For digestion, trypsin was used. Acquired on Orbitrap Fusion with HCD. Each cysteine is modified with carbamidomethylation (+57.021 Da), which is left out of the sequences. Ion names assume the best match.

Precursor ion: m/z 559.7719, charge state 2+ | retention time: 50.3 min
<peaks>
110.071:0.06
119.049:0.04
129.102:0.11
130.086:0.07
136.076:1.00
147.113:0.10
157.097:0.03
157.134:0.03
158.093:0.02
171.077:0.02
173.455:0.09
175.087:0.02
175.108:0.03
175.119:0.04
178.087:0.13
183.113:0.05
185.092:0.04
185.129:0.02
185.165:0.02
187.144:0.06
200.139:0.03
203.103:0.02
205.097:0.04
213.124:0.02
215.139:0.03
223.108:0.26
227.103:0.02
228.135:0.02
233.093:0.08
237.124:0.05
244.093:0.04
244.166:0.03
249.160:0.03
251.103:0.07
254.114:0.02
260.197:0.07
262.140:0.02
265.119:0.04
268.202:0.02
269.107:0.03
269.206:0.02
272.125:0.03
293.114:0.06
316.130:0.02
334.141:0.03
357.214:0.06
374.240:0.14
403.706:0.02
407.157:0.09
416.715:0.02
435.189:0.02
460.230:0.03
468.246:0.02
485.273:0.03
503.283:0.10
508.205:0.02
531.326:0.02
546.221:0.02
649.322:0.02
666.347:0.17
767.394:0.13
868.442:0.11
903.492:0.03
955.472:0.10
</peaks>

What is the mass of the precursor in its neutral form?
1117.529 Da = 2 × (m/z − 1.00728).

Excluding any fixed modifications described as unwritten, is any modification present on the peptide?
Nope.

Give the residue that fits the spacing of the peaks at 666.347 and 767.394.
The gap amounts to 101.047; the matching residue is threonine (T) at residue mass 101.048.

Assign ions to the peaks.
y1 +K: 147.113
y2 +L: 260.197
y3 +N: 374.240
y4 +E: 503.283
y5 +Y: 666.347
y6 +T: 767.394
y7 +T: 868.442
y8 +S: 955.472
b2 +YS: 251.103
y1-H2O: 129.102
y1-NH3: 130.086
y3-NH3: 357.214
y4-H2O: 485.273
y5-NH3: 649.322
b2-H2O: 233.093
b3-H2O: 334.141
b4-H2O: 435.189
a2: 223.108
internal TT-CO: 175.108
internal TT-H2O: 185.092
internal NL-CO: 200.139
internal TT: 203.103
internal NL: 228.135
internal TY-CO: 237.124
internal EN: 244.093
internal TY: 265.119
internal YE: 293.114
internal YEN: 407.157
internal TYEN: 508.205
imm. Y: 136.076

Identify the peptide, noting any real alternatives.
YSTTYENLK - confident, 99%

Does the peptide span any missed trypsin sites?
There are none.

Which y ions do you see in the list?
y1, y2, y3, y4, y5, y6, y7 and y8.